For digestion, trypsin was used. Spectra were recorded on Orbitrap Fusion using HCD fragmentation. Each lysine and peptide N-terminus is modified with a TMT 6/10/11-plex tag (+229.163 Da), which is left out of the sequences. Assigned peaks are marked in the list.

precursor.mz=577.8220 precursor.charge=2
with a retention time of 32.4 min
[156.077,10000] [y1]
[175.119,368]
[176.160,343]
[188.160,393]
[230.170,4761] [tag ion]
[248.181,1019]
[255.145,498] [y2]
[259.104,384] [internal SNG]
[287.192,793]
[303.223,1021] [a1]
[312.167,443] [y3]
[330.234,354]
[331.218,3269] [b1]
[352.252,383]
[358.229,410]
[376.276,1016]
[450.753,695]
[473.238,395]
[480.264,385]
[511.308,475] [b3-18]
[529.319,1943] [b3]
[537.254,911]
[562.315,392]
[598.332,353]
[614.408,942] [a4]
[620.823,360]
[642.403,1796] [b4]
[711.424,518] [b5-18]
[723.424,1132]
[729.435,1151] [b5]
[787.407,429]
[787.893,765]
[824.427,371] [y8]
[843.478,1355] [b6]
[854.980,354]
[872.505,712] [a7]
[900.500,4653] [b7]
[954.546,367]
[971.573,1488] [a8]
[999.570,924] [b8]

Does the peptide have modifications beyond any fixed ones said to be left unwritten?
No, none to report.

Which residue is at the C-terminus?
Histidine (H)

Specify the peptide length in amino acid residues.
Number of residues: 9.

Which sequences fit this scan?
TPTISNGVH
Estimated confidence: high